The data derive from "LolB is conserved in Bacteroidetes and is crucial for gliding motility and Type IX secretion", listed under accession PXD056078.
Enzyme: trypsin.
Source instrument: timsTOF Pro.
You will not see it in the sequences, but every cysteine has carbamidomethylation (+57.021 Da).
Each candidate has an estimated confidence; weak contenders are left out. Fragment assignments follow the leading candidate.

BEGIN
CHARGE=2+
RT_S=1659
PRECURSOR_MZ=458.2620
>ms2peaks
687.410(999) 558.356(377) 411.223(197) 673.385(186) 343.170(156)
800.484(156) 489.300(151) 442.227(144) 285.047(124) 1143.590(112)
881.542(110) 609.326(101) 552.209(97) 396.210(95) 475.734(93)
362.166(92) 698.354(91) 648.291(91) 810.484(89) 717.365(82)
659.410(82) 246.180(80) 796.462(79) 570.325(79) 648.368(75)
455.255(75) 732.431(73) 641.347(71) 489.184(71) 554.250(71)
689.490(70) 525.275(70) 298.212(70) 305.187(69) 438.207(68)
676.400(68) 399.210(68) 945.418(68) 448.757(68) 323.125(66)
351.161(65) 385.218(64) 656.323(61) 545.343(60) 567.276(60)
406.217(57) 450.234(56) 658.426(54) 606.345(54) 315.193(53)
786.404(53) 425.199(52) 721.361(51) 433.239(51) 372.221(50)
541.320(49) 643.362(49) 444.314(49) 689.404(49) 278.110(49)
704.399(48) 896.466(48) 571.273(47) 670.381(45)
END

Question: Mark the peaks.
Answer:
246.180: y(2) +VK
444.314: y(4) +VV
558.356: y(5) +N
687.410: y(6) +E
800.484: y(7) +L
571.273: b(5)
670.381: y(6)-17
554.250: b(5)-17
298.212: internal VVV
442.227: internal ENVV

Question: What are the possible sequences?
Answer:
* DLENVVVK (99%)

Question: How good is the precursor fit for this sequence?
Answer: The calculated m/z is 458.2609, so the error is +2.3 ppm.

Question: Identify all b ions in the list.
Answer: b5.

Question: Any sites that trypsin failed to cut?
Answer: Count: 0.